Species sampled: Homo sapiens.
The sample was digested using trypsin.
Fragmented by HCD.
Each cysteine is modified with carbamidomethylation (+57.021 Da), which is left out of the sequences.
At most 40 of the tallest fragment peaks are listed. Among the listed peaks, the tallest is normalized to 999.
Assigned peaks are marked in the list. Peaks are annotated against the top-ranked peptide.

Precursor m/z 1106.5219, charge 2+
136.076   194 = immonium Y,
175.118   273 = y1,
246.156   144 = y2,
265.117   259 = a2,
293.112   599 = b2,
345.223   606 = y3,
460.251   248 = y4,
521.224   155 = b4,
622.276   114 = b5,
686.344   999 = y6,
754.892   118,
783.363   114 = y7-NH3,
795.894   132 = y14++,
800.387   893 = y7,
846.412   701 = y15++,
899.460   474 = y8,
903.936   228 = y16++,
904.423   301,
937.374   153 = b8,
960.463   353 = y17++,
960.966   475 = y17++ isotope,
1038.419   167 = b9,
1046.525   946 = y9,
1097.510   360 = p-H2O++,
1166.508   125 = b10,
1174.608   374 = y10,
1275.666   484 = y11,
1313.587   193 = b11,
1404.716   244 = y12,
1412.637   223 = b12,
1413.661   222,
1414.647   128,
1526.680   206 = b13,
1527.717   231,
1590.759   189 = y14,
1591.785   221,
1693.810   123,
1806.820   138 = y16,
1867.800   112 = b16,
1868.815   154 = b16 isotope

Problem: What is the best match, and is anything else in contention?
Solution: YEIDTGEETKFVNPEDVAR (firm, 99%)

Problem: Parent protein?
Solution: Heat shock 70 kDa protein 14 (HSPA14, Q0VDF9), residues 100 to 118.

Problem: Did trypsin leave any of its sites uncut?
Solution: Number missed: 1, directly after K10.

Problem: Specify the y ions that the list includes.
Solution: y1, y2, y3, y4, y6, y7, y8, y9, y10, y11, y12, y14, y15, y16 and y17.

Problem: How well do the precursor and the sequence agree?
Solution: Since the calculated m/z is 1106.5239, the error works out to -1.8 ppm.